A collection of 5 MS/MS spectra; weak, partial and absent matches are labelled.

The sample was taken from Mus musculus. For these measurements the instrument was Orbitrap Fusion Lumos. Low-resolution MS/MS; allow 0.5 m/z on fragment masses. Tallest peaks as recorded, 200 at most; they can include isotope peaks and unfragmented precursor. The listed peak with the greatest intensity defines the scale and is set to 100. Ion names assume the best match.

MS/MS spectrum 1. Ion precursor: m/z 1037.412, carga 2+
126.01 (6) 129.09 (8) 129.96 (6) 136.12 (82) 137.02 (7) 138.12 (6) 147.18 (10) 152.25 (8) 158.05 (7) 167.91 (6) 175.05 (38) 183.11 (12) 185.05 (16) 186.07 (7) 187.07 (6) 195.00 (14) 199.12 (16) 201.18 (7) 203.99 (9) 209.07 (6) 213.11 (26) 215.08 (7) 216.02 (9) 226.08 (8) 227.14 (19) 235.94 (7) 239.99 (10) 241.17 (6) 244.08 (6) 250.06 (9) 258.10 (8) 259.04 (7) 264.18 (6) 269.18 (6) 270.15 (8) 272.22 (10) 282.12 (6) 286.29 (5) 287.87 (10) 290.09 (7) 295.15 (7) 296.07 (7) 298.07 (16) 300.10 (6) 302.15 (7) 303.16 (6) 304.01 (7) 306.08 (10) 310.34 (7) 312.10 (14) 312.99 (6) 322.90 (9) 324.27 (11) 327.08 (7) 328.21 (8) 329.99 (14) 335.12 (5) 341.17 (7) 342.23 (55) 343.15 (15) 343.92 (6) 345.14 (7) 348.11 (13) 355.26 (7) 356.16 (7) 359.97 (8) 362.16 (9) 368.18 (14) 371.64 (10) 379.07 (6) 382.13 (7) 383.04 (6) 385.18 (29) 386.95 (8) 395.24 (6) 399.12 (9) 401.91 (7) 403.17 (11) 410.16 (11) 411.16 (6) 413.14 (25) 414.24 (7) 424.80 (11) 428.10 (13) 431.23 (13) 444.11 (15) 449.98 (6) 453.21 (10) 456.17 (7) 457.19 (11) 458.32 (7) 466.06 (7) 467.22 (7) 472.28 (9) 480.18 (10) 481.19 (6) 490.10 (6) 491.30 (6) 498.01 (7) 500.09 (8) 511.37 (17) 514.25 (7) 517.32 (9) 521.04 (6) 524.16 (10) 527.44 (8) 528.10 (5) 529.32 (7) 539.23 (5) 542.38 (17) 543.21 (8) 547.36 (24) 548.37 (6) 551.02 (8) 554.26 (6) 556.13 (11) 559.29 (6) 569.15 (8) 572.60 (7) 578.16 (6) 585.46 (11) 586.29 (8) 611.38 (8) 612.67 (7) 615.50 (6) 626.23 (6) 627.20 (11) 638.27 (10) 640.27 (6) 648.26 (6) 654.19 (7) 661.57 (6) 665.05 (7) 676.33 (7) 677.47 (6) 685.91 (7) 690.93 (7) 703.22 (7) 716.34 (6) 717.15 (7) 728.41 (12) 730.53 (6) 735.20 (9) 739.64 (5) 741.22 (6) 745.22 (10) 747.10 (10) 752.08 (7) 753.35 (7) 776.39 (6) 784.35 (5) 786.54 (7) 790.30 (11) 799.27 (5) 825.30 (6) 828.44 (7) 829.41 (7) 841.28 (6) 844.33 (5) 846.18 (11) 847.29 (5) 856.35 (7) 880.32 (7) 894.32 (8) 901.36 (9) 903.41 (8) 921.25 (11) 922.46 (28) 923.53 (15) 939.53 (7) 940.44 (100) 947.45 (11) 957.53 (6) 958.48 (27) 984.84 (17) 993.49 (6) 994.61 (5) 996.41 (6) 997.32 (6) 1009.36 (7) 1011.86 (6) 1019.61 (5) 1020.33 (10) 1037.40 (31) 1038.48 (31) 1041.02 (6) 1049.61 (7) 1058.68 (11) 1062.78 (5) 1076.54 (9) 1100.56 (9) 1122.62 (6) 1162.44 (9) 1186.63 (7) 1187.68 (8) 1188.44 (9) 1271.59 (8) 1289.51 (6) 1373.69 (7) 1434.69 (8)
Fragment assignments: 175.05 -> y1 +R, 290.09 -> y2 +D, 403.17 -> y3 +I, 547.36 -> y5 +GS, 676.33 -> y6 +E, 213.11 -> b2 +DP, 342.23 -> b3 +E, 413.14 -> b4 +A, 542.38 -> b5 +E, 272.22 -> y2-H2O, 472.28 -> y4-H2O, 529.32 -> y5-H2O, 947.45 -> y9-H3PO4, 1076.54 -> y10-H3PO4, 1434.69 -> y13-H3PO4, 195.00 -> b2-H2O, 324.27 -> b3-H2O, 395.24 -> b4-H2O, 524.16 -> b5-H2O, 753.35 -> b7-H2O, 185.05 -> a2, 385.18 -> a4 or y3-H2O, 414.24 -> b4 13C, 543.21 -> b5 13C, 548.37 -> y5 13C
Call: DPEAETQEETTS[Phospho]EGSIDR, probability 0.50; DPEAETQEETTSEGS[Phospho]IDR, probability 0.25; DPEAETQEETT[Phospho]SEGSIDR, probability 0.15; DPEAETQEET[Phospho]TSEGSIDR, probability 0.10
These differ only in where the modification sits.
Precursor neutral mass: 2072.809 Da

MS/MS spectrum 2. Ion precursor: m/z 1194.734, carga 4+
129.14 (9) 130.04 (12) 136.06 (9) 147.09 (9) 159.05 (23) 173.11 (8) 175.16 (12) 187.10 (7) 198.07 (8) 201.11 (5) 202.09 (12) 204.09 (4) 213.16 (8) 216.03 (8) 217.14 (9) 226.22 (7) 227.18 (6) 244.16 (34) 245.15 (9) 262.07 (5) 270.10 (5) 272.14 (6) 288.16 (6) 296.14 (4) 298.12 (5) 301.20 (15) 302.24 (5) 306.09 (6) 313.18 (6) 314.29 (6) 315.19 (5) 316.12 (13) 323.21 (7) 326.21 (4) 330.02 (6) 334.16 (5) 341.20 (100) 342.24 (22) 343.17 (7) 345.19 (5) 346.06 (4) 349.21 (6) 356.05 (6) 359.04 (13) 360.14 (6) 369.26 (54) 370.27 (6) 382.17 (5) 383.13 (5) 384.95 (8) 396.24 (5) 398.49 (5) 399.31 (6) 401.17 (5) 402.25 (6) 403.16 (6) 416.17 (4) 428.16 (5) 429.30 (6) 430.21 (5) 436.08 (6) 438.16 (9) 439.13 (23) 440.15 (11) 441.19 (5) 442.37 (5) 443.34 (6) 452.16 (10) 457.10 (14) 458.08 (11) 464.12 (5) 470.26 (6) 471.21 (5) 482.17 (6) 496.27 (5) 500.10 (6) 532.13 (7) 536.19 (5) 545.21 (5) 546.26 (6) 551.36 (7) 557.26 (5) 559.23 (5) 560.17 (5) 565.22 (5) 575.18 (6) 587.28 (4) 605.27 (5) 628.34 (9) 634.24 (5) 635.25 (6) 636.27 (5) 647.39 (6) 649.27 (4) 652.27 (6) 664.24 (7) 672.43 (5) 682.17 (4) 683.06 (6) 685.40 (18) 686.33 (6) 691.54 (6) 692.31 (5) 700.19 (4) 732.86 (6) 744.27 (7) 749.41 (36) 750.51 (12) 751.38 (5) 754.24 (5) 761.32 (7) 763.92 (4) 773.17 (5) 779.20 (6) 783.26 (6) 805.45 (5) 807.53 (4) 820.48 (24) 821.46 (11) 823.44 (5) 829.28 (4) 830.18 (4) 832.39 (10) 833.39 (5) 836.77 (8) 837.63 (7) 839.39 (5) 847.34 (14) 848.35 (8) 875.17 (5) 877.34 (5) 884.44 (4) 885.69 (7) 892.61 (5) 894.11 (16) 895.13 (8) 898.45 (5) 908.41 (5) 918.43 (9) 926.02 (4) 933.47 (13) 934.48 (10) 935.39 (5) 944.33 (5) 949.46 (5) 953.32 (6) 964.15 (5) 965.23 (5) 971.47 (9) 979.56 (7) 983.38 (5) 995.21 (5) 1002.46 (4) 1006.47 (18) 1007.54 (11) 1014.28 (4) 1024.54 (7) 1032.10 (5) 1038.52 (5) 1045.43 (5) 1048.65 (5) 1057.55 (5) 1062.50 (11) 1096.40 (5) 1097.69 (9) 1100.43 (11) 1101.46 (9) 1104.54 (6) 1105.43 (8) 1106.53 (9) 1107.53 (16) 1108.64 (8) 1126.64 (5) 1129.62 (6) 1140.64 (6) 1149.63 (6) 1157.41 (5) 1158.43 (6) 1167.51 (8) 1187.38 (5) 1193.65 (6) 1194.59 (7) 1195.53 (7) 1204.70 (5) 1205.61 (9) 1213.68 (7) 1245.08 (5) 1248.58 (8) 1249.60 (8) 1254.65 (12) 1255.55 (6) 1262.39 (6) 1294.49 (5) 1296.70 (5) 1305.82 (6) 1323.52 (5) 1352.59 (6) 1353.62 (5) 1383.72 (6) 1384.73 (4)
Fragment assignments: none made
Call: none found
Precursor neutral mass: 4774.907 Da

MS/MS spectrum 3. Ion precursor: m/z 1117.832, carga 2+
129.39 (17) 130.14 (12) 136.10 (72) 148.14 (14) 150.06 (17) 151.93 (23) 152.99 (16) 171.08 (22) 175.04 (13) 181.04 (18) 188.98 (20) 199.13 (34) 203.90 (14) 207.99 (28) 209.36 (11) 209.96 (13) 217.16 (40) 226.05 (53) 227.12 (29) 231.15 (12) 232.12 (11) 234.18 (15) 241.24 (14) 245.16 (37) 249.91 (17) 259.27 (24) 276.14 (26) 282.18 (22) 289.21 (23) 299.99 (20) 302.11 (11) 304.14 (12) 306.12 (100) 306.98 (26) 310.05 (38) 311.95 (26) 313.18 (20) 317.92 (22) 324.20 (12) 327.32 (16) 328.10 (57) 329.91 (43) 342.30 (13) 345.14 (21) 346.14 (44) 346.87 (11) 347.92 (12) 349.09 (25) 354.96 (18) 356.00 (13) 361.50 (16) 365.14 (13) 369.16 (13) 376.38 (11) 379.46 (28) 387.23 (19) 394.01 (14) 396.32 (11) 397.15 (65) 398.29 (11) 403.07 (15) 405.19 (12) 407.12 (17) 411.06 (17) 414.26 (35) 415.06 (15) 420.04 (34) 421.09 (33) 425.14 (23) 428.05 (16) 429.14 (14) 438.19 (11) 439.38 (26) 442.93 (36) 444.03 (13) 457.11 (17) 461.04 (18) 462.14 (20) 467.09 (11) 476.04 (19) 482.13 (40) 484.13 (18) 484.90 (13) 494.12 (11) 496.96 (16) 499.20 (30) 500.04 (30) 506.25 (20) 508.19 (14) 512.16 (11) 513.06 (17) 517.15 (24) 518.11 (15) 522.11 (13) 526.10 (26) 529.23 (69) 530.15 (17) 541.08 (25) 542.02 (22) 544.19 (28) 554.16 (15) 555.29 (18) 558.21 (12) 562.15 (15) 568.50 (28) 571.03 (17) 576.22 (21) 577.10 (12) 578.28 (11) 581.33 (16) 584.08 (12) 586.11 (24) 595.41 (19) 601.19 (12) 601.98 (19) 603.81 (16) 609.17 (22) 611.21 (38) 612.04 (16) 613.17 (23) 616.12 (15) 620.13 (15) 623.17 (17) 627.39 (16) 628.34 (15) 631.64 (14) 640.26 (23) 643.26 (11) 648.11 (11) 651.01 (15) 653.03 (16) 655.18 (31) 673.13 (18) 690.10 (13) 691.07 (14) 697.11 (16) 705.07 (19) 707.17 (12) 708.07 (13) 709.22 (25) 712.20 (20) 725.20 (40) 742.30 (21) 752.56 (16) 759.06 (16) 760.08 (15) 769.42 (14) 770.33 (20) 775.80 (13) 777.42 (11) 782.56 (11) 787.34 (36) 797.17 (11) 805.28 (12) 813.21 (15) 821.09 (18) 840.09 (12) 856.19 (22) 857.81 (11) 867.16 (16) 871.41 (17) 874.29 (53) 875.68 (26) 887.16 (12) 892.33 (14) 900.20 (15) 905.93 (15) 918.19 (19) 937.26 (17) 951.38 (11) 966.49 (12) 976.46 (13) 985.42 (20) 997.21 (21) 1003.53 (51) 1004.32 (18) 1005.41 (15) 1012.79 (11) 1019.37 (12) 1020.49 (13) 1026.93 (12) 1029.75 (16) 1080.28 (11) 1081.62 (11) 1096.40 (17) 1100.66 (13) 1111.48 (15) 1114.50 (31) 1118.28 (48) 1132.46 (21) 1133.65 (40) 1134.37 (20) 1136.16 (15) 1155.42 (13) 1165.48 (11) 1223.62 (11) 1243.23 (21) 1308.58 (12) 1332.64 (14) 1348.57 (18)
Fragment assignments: none made
Call: no peptide assigned
Precursor neutral mass: 2233.649 Da

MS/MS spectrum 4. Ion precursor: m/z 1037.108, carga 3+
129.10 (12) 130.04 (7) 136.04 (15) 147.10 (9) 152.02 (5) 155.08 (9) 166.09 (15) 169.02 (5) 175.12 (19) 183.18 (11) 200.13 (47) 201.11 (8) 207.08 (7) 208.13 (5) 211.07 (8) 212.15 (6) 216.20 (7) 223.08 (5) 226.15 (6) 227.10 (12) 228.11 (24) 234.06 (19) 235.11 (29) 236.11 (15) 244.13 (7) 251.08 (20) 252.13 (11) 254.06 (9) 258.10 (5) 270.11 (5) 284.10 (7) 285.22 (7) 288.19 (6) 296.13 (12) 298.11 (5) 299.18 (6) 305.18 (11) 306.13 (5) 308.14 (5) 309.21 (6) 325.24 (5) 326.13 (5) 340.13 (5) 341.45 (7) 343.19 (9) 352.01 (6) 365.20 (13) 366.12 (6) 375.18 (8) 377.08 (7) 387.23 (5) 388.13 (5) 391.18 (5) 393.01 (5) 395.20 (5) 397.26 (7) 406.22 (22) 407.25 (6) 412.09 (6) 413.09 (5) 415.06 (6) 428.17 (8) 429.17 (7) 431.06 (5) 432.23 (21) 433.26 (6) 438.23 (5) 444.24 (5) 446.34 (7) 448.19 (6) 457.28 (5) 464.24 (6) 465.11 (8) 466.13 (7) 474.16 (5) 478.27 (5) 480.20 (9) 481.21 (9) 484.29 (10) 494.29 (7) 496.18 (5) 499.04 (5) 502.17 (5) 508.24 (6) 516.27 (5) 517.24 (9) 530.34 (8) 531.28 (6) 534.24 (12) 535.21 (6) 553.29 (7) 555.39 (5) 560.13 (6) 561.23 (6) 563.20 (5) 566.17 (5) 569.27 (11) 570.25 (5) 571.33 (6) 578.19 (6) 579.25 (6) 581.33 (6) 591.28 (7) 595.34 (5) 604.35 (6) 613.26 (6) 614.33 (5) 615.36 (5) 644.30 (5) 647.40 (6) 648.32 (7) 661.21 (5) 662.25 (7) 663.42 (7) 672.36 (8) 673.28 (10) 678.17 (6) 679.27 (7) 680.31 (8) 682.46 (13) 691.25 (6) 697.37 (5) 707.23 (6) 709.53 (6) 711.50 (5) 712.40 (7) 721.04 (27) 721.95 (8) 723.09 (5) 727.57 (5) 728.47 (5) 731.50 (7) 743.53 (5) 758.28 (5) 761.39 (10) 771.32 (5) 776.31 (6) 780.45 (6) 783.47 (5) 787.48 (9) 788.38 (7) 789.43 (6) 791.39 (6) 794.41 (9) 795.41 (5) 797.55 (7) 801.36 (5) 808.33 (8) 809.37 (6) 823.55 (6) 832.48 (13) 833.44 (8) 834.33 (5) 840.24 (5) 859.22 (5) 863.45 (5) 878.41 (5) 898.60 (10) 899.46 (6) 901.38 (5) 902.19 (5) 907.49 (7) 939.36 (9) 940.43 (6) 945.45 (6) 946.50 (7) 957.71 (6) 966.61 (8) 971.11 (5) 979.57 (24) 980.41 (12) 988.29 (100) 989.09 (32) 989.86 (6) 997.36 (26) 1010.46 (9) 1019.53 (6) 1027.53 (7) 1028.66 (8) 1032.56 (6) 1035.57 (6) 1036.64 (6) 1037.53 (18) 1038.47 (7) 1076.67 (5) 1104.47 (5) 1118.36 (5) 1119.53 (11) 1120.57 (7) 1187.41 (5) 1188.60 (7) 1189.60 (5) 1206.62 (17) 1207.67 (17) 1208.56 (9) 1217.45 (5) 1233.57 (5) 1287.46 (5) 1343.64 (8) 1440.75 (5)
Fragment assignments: 147.10 -> y1 +K, 234.06 -> y2 +S, 305.18 -> y3 +A, 406.22 -> y4 +T, 534.24 -> y5 +Q, 647.40 -> y6 +L, 761.39 -> y7 +N, 832.48 -> y8 +A, 945.45 -> y9 +I, 1032.56 -> y10 +S, 1119.53 -> y11 +S, 1206.62 -> y12 +S, 1343.64 -> y13 +H, 672.36 -> y13++, 1440.75 -> y14 +P, 721.04 -> y14++, 966.61 -> y19++, 1010.46 -> y20++ +S, 228.11 -> b2 +NL, 343.19 -> b3 +D, 129.10 -> y1-H2O, 211.07 -> b2-NH3, 200.13 -> a2, 517.24 -> y5-NH3 or y10++, 407.25 -> y4 13C, 833.44 -> y8 13C, 1120.57 -> y11 13C
Call: NLDSS[Phospho]PETS[Phospho]SSMSSVPHSSSIANLQTASK, probability 0.15; NLDSS[Phospho]PET[Phospho]SSSMSSVPHSSSIANLQTASK, probability 0.10; NLDSS[Phospho]PETSS[Phospho]SMSSVPHSSSIANLQTASK, probability 0.10; NLDSS[Phospho]PETSSSMSS[Phospho]VPHSSSIANLQTASK, probability 0.05
These differ only in where the modification sits.
Precursor neutral mass: 3108.302 Da

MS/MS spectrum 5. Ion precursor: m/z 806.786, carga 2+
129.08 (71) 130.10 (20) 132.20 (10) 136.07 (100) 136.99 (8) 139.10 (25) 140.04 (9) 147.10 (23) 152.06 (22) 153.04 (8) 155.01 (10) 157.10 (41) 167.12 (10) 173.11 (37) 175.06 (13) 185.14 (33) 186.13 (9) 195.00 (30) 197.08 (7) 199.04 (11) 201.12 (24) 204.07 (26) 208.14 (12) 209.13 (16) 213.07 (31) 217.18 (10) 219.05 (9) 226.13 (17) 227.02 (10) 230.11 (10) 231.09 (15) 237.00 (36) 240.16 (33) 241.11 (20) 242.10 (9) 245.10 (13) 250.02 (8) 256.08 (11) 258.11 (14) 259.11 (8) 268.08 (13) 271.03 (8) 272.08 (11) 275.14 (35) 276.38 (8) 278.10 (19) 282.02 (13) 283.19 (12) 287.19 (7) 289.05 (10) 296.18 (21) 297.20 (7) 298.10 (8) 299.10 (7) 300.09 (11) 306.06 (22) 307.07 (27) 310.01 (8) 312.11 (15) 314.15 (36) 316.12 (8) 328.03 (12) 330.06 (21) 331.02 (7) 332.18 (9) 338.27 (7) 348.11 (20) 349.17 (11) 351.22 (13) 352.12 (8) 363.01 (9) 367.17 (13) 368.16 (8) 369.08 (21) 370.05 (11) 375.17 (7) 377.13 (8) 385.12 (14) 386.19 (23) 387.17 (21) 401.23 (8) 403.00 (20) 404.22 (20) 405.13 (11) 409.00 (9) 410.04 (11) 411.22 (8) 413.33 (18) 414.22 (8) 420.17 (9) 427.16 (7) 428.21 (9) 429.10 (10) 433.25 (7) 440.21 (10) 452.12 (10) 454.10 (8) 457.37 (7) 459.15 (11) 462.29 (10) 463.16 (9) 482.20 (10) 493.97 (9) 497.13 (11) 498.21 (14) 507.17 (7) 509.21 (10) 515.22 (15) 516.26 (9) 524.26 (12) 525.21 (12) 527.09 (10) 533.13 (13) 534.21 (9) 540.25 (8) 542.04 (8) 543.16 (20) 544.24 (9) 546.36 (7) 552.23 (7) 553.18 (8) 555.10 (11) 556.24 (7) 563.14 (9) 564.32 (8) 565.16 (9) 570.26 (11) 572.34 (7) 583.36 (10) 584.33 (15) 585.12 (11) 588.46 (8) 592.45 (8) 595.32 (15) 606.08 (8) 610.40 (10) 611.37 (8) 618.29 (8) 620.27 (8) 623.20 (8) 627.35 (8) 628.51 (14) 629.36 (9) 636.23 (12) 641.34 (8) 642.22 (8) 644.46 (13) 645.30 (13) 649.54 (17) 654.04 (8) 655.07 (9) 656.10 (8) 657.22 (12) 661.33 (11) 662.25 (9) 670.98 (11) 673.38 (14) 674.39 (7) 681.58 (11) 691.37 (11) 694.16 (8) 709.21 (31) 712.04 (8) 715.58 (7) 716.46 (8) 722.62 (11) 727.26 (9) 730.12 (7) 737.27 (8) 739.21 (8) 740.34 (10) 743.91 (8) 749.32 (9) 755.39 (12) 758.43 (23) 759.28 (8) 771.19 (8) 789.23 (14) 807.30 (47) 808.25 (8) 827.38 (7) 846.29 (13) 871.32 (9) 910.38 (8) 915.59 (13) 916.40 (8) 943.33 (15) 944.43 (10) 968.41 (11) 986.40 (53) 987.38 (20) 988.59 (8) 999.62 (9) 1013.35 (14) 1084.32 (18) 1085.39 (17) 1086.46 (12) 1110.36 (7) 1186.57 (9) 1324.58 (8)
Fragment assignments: 147.10 -> y1 +K, 204.07 -> y2 +G, 275.14 -> y3 +A, 404.22 -> y4 +E, 533.13 -> y5 +E, 231.09 -> b2 +ET, 332.18 -> b3 +T, 129.08 -> y1-H2O, 846.29 -> y8-H3PO4, 1013.35 -> y9-H3PO4, 507.17 -> y9-H3PO4++, 1084.32 -> y10-H3PO4, 213.07 -> b2-H2O, 314.15 -> b3-H2O
Call: ETTVAS[Phospho]DS[Phospho]EEEAGK, probability 0.75; ETT[Phospho]VASDS[Phospho]EEEAGK, probability 0.15; ETT[Phospho]VAS[Phospho]DSEEEAGK, probability 0.05
These differ only in where the modification sits.
Precursor neutral mass: 1611.557 Da